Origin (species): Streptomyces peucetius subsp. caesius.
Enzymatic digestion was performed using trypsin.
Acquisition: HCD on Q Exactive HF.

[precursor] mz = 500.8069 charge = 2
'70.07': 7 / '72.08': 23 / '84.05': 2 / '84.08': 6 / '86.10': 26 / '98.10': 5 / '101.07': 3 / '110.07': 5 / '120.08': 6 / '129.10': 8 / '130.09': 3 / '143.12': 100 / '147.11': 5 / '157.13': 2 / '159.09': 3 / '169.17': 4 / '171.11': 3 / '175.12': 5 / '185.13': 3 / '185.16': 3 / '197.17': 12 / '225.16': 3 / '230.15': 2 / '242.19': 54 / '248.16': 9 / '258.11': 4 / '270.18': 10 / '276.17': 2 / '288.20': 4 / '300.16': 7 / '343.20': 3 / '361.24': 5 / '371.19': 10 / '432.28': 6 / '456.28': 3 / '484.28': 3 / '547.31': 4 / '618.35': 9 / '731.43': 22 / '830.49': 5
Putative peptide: [+57.0215]-LVLADALTK, probability 0.90
Modifications: carbamidomethylation on the N-terminus
Mass error: +2.8 ppm
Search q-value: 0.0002
From protein: Probable cytosol aminopeptidase (pepA, A0ABY6I793)
Residues: 352-360
Neutral mass: 999.599 Da
Order not fixed by the main ion series: none
Fragment assignments: 72.08 = imm V, 84.08 = imm K-NH3, 86.10 = imm L/I, 129.10 = y1-H2O, 130.09 = y1-NH3, 143.12 = a1, 147.11 = y1, 157.13 = int LA-CO, 171.11 = b1, 185.13 = int LA, 230.15 = y2-H2O, 242.19 = a2, 248.16 = y2, 258.11 = int ADA, 270.18 = b2, 300.16 = int LAD, 361.24 = y3, 371.19 = int LADA, 432.28 = y4, 547.31 = y5, 618.35 = y6, 731.43 = y7, 830.49 = y8